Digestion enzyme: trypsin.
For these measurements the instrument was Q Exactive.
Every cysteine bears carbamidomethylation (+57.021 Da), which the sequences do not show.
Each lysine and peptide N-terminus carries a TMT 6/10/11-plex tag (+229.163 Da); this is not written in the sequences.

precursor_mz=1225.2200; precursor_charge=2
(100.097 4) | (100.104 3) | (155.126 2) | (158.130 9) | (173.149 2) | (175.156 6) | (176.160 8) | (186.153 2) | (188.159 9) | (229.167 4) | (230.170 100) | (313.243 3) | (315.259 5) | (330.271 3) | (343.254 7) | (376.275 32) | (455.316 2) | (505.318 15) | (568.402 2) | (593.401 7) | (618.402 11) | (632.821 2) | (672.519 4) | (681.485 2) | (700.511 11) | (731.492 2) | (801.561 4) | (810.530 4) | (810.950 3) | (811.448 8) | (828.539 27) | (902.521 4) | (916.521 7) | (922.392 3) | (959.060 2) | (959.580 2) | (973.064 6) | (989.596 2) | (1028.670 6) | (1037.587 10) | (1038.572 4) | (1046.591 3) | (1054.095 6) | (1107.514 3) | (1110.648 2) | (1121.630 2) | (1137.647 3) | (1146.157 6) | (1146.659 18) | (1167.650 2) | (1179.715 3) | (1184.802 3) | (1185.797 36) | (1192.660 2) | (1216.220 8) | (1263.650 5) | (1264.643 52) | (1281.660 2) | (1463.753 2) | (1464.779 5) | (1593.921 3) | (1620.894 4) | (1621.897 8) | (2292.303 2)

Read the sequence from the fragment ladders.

A neutral mass of 2448.425 Da follows from the precursor at m/z 1225.2200 with charge 2+.

y series, C-terminal residue first, counted from water plus a proton (19.018):
y1 376.275: +357.257 = K(+229.16)
y2 505.318: +129.043 = E
y3 618.402: +113.084 = L/I
y4 731.492: +113.090 = L/I
y5 828.539: +97.047 = P
y6 1185.797: +357.258 = K(+229.16)
y ion 1620.894: +435.097 = a gap that this step does not resolve
The gap from the last y ion to the whole peptide (MH+) is 828.54, which corresponds to a gap that this step does not resolve

Here is the b series, read from the N-terminus and starting from a proton (1.007):
b1 343.254: +342.247 = L/I with the terminal +229.16
b2 700.511: +357.257 = K(+229.16)
b ion 1264.643: +564.132 = a gap that this step does not resolve
b ion 1621.897: +357.254 = K(+229.16)

b 700.511 plus y 1620.894 differs from the neutral mass plus two protons by 129.04 = E

What the steps support is LKE[435.097]KPLLEK; they leave the rest open. Any L could be I.

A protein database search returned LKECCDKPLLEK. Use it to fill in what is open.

- C(+57.02)C(+57.02)D: calculated 435.088, observed 435.097
Whole peptide: calculated 2448.426 Da, measured 2448.425.

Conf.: 99%
Matched peaks: 376.275: y1+ +K; 505.318: y2+ +E; 618.402: y3+ +L; 731.492: y4+ +L; 828.539: y5+ +P; 1185.797: y6+ +K; 593.401: y6++; 1620.894: y9+ +CCD; 810.950: y9++; 1054.095: y11++ +KE; 343.254: b1+ +L; 700.511: b2+ +K; 1264.643: b6+; 632.821: b6++; 1621.897: b7+ +K; 811.448: b7++; 916.521: b9++ +PL; 973.064: b10++ +L; 1037.587: b11++ +E; 810.530: y5-H2O+; 315.259: a1+; 672.519: a2+; 801.561: a3+; 1216.220: precursor-H2O++; 455.316: int(KP); 568.402: int(KPL); 681.485: int(KPLL); 230.170: intact tag